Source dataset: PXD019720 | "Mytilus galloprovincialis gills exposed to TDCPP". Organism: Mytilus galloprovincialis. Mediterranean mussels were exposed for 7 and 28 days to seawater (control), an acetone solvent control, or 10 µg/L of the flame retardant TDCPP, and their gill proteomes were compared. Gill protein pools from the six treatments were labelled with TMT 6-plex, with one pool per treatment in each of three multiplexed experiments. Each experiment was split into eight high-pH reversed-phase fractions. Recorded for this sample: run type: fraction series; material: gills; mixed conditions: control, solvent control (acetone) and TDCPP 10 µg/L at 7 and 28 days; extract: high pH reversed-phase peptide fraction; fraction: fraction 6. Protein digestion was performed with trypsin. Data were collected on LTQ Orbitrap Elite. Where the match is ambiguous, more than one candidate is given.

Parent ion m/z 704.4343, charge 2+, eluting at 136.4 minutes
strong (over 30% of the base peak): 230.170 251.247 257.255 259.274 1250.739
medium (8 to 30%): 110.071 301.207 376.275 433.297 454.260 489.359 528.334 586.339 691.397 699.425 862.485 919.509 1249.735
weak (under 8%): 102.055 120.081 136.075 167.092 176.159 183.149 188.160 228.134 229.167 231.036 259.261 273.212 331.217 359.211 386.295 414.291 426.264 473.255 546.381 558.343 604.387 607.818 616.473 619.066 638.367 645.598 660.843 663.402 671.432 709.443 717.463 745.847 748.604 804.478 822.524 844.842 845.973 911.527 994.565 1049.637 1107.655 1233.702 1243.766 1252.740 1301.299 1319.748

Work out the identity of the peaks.
136.08 -> imm Y | 230.17 -> intact tag | 273.21 -> a1 | 301.21 -> b1 | 376.28 -> y1 | 386.30 -> a2 | 414.29 -> b2 | 489.36 -> y2 | 528.33 -> b3 | 604.39 -> y3 | 663.40 -> a4 | 691.40 -> b4 | 717.46 -> y4 | 804.48 -> b5 | 919.51 -> b6 | 994.57 -> y6 | 1107.66 -> y7

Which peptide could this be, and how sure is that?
{"(+229.16)-AINYIDLK(+229.16)": "99%"}

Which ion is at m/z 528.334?
At m/z 528.334: b3, corresponding to the first 3 residues (AIN), charge 1+.

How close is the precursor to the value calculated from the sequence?
The deviation from the calculated m/z of 704.4342 is +0.1 ppm.

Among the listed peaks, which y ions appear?
y1, y2, y3, y4, y6 and y7.

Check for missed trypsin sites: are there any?
Missed cleavages: none.